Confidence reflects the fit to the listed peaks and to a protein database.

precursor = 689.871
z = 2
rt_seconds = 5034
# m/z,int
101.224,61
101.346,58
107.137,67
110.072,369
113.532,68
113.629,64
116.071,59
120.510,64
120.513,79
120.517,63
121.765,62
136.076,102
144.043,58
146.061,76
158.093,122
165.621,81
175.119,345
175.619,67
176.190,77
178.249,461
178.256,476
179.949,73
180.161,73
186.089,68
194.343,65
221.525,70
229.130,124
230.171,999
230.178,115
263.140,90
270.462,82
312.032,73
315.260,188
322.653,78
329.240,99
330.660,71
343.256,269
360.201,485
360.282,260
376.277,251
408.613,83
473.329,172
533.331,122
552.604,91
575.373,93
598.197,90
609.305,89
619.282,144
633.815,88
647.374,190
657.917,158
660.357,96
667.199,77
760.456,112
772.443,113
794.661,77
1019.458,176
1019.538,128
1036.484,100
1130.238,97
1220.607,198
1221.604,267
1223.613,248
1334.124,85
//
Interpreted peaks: 230.171 intact tag | 360.201 y3 | 175.119 y1 | 343.256 b1 | 647.374 b3 | 315.260 a1 | 1019.458 y9-NH3 | 619.282 y6 | 1019.538 b7 | 229.130 y2-NH3 | 158.093 y1-NH3 | 533.331 b2 | 760.456 b4 | 1036.484 y9
Candidate: [TMT6plex]-LW[Trp->Kynurenin]NIGSDNAR
How sure: 90%
Calculated mass: 1377.7204 Da | Share of listed intensity explained: 37% | Protein: FAD:protein FMN transferase (Dhaf_1504, B8FP31) | Location: 138-147 | Residues the ladder does not order: G5-D7, N8-A9

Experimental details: Source species: Desulfitobacterium hafniense DCB-2. The sample: strain: DCB-2; material: cells; extract: OFF-Gel peptide fraction; fraction: 04. The protease here was trypsin. Peptides were fragmented with HCD and the spectra were recorded on Orbitrap Fusion Lumos.